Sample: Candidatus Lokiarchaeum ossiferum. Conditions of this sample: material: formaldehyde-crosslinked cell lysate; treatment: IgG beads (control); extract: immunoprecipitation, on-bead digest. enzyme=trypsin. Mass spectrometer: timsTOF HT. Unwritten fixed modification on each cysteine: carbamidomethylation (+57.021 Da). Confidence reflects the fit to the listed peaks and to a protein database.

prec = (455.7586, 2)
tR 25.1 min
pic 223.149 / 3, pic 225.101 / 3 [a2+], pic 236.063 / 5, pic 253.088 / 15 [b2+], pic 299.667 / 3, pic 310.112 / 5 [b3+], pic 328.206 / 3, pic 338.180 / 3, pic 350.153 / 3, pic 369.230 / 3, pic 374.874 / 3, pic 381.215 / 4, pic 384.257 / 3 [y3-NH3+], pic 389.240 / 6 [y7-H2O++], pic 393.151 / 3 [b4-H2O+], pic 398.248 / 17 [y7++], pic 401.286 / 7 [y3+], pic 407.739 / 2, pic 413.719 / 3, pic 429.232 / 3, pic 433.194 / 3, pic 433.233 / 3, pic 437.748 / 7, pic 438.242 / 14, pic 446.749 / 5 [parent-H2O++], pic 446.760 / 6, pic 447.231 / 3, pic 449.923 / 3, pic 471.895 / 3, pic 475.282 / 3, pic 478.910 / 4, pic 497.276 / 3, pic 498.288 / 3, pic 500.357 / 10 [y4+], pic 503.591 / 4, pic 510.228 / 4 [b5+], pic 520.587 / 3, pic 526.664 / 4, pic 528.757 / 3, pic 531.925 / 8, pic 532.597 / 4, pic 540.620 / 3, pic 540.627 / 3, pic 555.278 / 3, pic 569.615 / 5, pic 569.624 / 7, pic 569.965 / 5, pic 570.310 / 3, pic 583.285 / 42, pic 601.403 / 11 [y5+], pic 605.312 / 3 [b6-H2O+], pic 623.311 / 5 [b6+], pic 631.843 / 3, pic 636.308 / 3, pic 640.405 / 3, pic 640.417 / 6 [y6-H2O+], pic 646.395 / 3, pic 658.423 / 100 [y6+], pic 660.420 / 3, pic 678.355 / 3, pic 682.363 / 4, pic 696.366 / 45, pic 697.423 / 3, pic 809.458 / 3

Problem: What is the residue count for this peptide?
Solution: It contains 8 residues.

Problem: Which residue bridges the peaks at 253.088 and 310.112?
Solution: Gap of 57.024 observed, consistent with residue mass 57.021 for glycine (G).

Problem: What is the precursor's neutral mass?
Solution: The neutral mass is 909.503 Da, from (m/z − 1.00728) × 2.

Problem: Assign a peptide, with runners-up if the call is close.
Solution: DHGTVLLR, 0.99